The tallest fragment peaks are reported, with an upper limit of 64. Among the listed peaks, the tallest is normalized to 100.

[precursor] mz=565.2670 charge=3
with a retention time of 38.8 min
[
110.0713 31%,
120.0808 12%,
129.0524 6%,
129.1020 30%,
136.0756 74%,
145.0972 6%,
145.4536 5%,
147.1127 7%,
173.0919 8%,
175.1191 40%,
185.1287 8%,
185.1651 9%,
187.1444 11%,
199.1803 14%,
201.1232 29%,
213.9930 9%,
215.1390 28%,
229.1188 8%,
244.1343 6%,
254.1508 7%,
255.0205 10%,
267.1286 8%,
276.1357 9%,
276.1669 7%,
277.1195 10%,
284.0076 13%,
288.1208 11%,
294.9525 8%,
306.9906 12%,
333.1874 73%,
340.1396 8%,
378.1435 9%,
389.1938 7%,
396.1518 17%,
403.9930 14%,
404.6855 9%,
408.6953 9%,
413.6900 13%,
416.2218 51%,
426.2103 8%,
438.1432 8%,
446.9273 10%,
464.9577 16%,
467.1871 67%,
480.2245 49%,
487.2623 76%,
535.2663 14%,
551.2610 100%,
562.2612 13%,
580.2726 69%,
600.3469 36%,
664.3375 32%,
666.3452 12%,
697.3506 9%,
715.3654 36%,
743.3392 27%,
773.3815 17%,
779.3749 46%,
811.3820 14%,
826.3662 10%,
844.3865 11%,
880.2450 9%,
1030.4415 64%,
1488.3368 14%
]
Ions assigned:
y5+	551.2610
y5-CH4SO+	487.2623
immonium Y	136.0756
y3+	333.1874
b5+	580.2726
b4+	467.1871
b9+	1030.4415
y4+	480.2245
y7+	779.3749
y1+	175.1191
y6-CH4SO+	600.3469
y6+	664.3375
immonium H	110.0713
int(DL-CO)	201.1232
b6+	743.3392
b3+	396.1518
b5-H2O+	562.2612
b7-H2O++	413.6900
int(TAD)	288.1208
b7+	844.3865
b7-H2O+	826.3662
y5++	276.1357
b3-H2O+	378.1435
int(DL)	229.1188
int(TA)	173.0919
int(AI)	185.1287
y5-H2O++	267.1286
y2+	276.1669
y5-CH4SO++	244.1343
int(TA-CO)	145.0972
Call: EEHAIYTADLAM(ox)GTR
Est. probability: 99%
Calculated mass: 1692.7777 Da; Precursor error: +0.8 ppm; Share of listed intensity explained: 68%; Bond coverage: 12 of 14; Measured neutral mass: 1692.779 Da

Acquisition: Taxonomy: Homo sapiens. The protease used was trypsin. The method of fragmentation was HCD.